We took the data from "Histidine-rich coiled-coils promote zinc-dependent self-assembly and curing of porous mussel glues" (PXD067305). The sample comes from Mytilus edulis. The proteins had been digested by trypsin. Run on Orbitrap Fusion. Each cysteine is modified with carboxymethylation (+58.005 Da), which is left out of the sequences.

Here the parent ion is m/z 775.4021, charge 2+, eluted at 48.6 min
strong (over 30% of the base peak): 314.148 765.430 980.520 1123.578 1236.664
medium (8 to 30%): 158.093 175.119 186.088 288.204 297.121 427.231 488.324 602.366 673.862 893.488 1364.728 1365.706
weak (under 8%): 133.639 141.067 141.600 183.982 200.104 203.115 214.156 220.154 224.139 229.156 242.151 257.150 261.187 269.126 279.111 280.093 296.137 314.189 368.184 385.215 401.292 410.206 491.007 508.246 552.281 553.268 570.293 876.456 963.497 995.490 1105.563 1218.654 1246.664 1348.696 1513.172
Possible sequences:
* NAQLE(me)SQYNSLLR [0.90]
Chemical formula: C66H108N20O23
Calculated monoisotopic mass: 1548.7896 Da
Error: +0.0 ppm
Matched intensity: 89%
Measured neutral mass: 1548.790 Da
Matched peaks:
ion	m/z
y1	175.12
y2	288.20
y3	401.29
y4	488.32
y5	602.37
y6	765.43
y7	893.49
y8	980.52
y9	1123.58
y10	1236.66
y11	1364.73
b2	186.09
b3	314.15
b4	427.23
b5	570.29
y7-NH3	876.46
y8-NH3	963.50
y9-H2O	1105.56
y10-H2O	1218.65
y11-H2O(2+)	673.86
b3-H2O	296.14
b3-NH3	297.12
b4-NH3	410.21
b5-H2O	552.28
b5-NH3	553.27
a2	158.09
int. AQ	200.10
int. QL-CO	214.16
int. LE(me)-CO	229.16
int. QL	242.15
int. LE(me)	257.15